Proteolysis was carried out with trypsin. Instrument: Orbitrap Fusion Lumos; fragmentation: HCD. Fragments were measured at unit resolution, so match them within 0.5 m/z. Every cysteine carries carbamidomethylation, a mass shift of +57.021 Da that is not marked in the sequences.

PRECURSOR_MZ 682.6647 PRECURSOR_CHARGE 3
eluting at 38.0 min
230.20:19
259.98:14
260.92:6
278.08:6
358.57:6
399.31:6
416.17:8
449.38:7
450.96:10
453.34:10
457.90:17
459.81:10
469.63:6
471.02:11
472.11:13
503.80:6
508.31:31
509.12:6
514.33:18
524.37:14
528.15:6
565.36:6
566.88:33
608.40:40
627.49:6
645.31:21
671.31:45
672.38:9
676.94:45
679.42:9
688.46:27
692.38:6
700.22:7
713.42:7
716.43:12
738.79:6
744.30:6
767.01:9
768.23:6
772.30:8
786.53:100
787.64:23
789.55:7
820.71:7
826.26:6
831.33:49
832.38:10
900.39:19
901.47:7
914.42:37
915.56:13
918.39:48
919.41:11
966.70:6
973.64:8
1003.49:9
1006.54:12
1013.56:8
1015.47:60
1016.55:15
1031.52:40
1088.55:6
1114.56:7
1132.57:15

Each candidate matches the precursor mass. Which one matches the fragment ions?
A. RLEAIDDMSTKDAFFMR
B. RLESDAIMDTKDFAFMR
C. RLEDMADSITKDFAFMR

The answer is RLEDMADSITKDFAFMR, option C. Matching the b and y ions to the spectrum gives 12 for A, 15 for B and 23 for C.

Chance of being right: 99%
Peaks accounted for:
  399.31 b3
  416.17 b7 2+
  450.96 b8-H2O 2+
  453.34 y3
  457.90 y7 2+
  459.81 b8 2+
  508.31 y8 2+
  514.33 b4
  524.37 y4
  566.88 b10 2+
  608.40 y10 2+
  645.31 b5
  671.31 y5
  672.38 y5 iso1
  676.94 prec-H2O 3+
  679.42 b12-H2O 2+
  688.46 b12 2+
  692.38 y12-H2O 2+
  716.43 b6
  767.01 y13 2+
  786.53 y6
  787.64 y6 iso1
  831.33 b7
  832.38 b7 iso1
  900.39 b8-H2O
  901.47 b8-H2O iso1
  914.42 y7
  915.56 y7 iso1
  918.39 b8
  919.41 b8 iso1
  1015.47 y8
  1016.55 y8 iso1
  1031.52 b9
  1114.56 b10-H2O
  1132.57 b10